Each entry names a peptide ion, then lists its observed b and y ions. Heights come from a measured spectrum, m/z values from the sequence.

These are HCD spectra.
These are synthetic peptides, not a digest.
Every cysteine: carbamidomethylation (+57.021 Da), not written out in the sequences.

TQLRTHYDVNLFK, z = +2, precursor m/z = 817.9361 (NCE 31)
> Ion at 147.113, int. 9 (y1)
> Ion at 230.114, int. 3 (b2)
> Ion at 294.181, int. 26 (y2)
> Ion at 407.265, int. 9 (y3)
> Ion at 508.251, int. 16 (b8^2)
> Ion at 521.308, int. 10 (y4)
> Ion at 557.786, int. 16 (b9^2)
> Ion at 614.807, int. 100 (b10^2)
> Ion at 620.377, int. 17 (y5)
> Ion at 671.349, int. 50 (b11^2)
> Ion at 737.405, int. 7 (b6)
> Ion at 744.883, int. 15 (b12^2)
> Ion at 900.469, int. 9 (b7)
> Ion at 1015.496, int. 28 (b8)
> Ion at 1114.564, int. 8 (b9)
> Ion at 1136.573, int. 3 (y9)
> Ion at 1228.607, int. 11 (b10)
> Ion at 1341.691, int. 14 (b11)
> Ion at 1488.759, int. 3 (b12)

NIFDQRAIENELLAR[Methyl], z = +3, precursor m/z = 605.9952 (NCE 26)
> Ion at 228.134, int. 10 (b2)
> Ion at 260.172, int. 1 (y2)
> Ion at 373.256, int. 3 (y3)
> Ion at 375.203, int. 1 (b3)
> Ion at 423.217, int. 1 (b7^2)
> Ion at 486.340, int. 3 (y4)
> Ion at 615.382, int. 1 (y5)
> Ion at 663.878, int. 13 (y11^2)
> Ion at 665.823, int. 1 (b11^2)
> Ion at 721.392, int. 12 (y12^2)
> Ion at 729.425, int. 3 (y6)
> Ion at 794.926, int. 100 (y13^2)
> Ion at 845.426, int. 1 (b7)
> Ion at 851.468, int. 1 (y14^2)
> Ion at 858.468, int. 3 (y7)
> Ion at 958.510, int. 1 (b8)

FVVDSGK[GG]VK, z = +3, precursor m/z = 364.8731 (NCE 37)
> Ion at 147.113, int. 76 (y1)
> Ion at 246.181, int. 93 (y2)
> Ion at 247.144, int. 100 (b2)
> Ion at 488.319, int. 74 (y3)
> Ion at 545.341, int. 40 (y4)
> Ion at 632.373, int. 66 (y5)
> Ion at 747.400, int. 73 (y6)
> Ion at 846.468, int. 6 (y7)